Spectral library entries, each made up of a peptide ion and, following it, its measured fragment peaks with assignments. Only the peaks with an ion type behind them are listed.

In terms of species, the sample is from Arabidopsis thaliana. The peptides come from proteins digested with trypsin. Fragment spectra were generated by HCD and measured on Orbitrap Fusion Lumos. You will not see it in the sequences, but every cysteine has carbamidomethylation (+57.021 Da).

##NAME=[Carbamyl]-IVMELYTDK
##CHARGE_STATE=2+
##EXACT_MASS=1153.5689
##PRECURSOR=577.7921
peak(129.102, 1.00) [a1]  peak(130.087, 0.07) [y1-NH3]  peak(136.076, 0.26) [imm. Y]  peak(147.113, 0.16) [y1]  peak(157.097, 0.69) [b1]  peak(203.121, 0.07) [internal VM-CO]
peak(215.140, 0.06) [internal EL-CO]  peak(231.116, 0.08) [internal VM]  peak(243.135, 0.04) [internal EL]  peak(256.166, 0.33) [b2]  peak(261.091, 0.15) [internal ME]  peak(262.141, 0.09) [y2]
peak(360.160, 0.10) [internal VME]  peak(363.188, 0.28) [y3]  peak(374.175, 0.10) [internal MEL]  peak(387.207, 0.05) [b3]  peak(473.245, 0.04) [internal VMEL]  peak(508.244, 0.05) [y4-H2O]
peak(516.247, 0.05) [b4]  peak(526.252, 0.24) [y4]  peak(639.337, 0.22) [y5]  peak(750.371, 0.07) [y6-H2O]  peak(768.380, 0.28) [y6]  peak(899.419, 0.56) [y7]
peak(980.482, 0.04) [y8-H2O]  peak(998.488, 0.32) [y8]
$$$$
Est. probability: 0.90

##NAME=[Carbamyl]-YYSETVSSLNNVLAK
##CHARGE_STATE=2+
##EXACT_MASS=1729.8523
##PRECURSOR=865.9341
peak(147.112, 0.38) [y1]  peak(179.081, 0.40) [a1]  peak(201.123, 0.33) [y2-NH3]  peak(207.076, 0.66) [b1]  peak(218.149, 0.31) [y2]  peak(331.234, 0.44) [y3]
peak(370.139, 0.63) [b2]  peak(439.161, 0.31) [b3-H2O]  peak(457.172, 0.22) [b3]  peak(658.387, 0.25) [y6]  peak(669.253, 0.45) [b5-H2O]  peak(858.503, 0.30) [y8]
peak(945.536, 1.00) [y9]  peak(1044.605, 0.29) [y10]  peak(1145.646, 0.33) [y11]
$$$$
Est. probability: 0.90

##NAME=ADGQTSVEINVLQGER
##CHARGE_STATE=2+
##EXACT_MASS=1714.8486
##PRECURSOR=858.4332
peak(159.077, 0.04) [a2]  peak(169.061, 0.03) [b2-H2O]  peak(175.120, 0.14) [y1]  peak(186.088, 0.13) [internal GQ]  peak(187.072, 0.15) [b2]  peak(212.104, 0.03) [internal QT-H2O]
peak(230.114, 0.03) [internal QT]  peak(244.094, 0.05) [b3]  peak(287.137, 0.07) [y2-NH3]  peak(301.116, 0.09) [internal DGQ]  peak(344.158, 0.05) [y3-NH3]  peak(354.143, 0.07) [b4-H2O]
peak(361.185, 0.20) [y3]  peak(372.153, 0.07) [b4]  peak(402.164, 0.04) [internal DGQT]  peak(455.192, 0.06) [b5-H2O]  peak(456.247, 0.03) [internal VEIN]  peak(472.218, 0.06) [y4-NH3]
peak(473.204, 0.06) [b5]  peak(489.244, 0.18) [y4]  peak(542.224, 0.05) [b6-H2O]  peak(560.236, 0.03) [b6]  peak(585.297, 0.04) [y5-NH3]  peak(602.329, 0.28) [y5]
peak(641.294, 0.06) [b7-H2O]  peak(701.402, 0.15) [y6]  peak(798.415, 0.05) [y7-NH3]  peak(815.442, 0.52) [y7]  peak(928.526, 0.48) [y8]  peak(1039.558, 0.07) [y9-H2O]
peak(1057.569, 1.00) [y9]  peak(1156.636, 0.45) [y10]  peak(1225.654, 0.04) [y11-H2O]  peak(1226.650, 0.04) [y11-NH3]  peak(1243.668, 0.68) [y11]  peak(1326.704, 0.04) [y12-H2O]
peak(1344.715, 0.53) [y12]
$$$$
Est. probability: 0.99